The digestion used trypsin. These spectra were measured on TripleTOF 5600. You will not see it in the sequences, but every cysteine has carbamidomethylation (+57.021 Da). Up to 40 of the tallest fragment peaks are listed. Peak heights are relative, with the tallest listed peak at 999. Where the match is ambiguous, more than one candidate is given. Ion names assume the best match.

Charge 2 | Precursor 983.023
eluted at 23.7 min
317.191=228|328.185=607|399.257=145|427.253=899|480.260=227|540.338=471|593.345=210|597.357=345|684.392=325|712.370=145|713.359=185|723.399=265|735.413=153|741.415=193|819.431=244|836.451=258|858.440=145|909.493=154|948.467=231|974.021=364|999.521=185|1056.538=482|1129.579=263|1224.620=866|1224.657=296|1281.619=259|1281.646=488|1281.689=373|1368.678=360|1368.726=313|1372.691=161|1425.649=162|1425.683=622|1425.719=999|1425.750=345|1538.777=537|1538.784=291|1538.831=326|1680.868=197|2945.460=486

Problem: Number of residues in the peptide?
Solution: 20 amino acid residues.

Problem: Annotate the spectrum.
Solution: {"y3": 317.191, "y4": 480.260, "y5": 593.345, "y7": 735.413, "y8": 836.451, "y9": 999.521, "y10": 1056.538, "y12": 1224.620, "y13": 1281.646, "y14": 1368.678, "y15": 1425.719, "y15++": 713.359, "y16": 1538.784, "y17++": 819.431, "b3": 328.185, "b4": 427.253, "b5": 540.338, "b6": 597.357, "b7": 684.392, "b8": 741.415, "b10": 909.493, "b12": 1129.579, "b15": 1372.691, "b8-H2O": 723.399, "a4": 399.257, "p-H2O++": 974.021}

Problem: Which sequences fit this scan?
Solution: DVIVIGSGPAGYTAALYAAR
Confidence in the match: 99%
Next best: none

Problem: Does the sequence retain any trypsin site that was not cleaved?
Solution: No site was missed.